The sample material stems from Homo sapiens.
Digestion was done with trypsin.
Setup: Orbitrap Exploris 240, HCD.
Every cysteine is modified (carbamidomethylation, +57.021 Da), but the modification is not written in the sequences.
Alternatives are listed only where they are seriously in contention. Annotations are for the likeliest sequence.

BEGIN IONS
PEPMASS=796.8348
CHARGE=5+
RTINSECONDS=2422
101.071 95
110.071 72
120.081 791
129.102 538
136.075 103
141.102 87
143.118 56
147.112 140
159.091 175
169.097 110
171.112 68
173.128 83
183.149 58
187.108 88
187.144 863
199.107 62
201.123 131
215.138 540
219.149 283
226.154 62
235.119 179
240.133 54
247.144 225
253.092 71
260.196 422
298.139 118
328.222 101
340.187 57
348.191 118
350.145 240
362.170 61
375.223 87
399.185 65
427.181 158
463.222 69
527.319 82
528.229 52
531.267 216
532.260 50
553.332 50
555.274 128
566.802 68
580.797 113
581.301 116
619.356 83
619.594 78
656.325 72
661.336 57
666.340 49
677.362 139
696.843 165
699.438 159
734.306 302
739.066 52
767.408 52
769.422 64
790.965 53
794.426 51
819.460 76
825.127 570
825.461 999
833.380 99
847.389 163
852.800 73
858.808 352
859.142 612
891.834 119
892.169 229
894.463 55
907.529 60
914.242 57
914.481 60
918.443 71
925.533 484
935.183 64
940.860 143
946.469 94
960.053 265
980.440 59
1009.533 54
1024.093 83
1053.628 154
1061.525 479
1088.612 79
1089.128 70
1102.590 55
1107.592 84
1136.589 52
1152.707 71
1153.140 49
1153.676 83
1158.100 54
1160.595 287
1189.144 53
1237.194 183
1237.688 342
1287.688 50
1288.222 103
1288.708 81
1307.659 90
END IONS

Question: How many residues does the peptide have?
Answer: It has 35 residues.

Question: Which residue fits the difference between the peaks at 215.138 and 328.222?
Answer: Observed 113.084, residue mass 113.084, matched to leucine or isoleucine (L/I).

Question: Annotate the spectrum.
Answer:
- 147.11: y1 +K
- 260.20: y2 +L
- 375.22: y3 +D
- 699.44: y6 +PKV
- 925.53: y8 +PE
- 1053.63: y9 +K
- 527.32: y9 2+
- 1152.71: y10 +V
- 960.05: y16 2+
- 1024.09: y17 2+ +K
- 1088.61: y18 2+ +E
- 1153.14: y19 2+ +E
- 1237.19: y21 2+ +PA
- 825.13: y21 3+
- 858.81: y22 3+ +T
- 891.83: y23 3+ +V
- 940.86: y24 3+ +F
- 215.14: b2 +TL
- 328.22: b3 +L
- 677.36: b6 +PHD
- 1061.53: b10
- 531.27: b10 2+
- 1160.60: b11 +V
- 580.80: b11 2+
- 1307.66: b12 +F
- 1136.59: b21 2+
- 129.10: y1-H2O
- 907.53: y8-H2O
- 187.14: a2
- 141.10: int PA-CO
- 169.10: int PA
- 171.11: int PT-CO
- 173.13: int VT-CO
- 199.11: int PT
- 201.12: int VT
- 219.15: int VF-CO
- 226.15: int KP
- 235.12: int PH
- 247.14: int VF
- 253.09: int HD
- 298.14: int PAE
- 340.19: int PIE
- 348.19: int FVT
- 350.15: int PHD
- 362.17: int DVF
- 399.19: int TPAE
- 427.18: int PAEE
- 553.33: int PKVDL
- 555.27: int PAEEK
- 666.34: int PEPKVD
- 767.41: int PIEIQW
- 101.07: Q immonium
- 110.07: H immonium
- 120.08: F immonium
- 159.09: W immonium
- 581.30: b11 2+ isotope
- 825.46: y21 3+ isotope
- 859.14: y22 3+ isotope
- 892.17: y23 3+ isotope
- 1237.69: y21 2+ isotope

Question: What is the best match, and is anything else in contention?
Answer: TLLPHDPTADVFVTPAEEKPIEIQWVKPEPKVDLK [99%]

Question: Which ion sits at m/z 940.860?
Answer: The peak at m/z 940.860 is assigned to y24 3+, which represents the last 24 residues (FVTPAEEKPIEIQWVKPEPKVDLK), charge 3+.

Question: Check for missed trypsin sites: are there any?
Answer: 1 missed: after K31.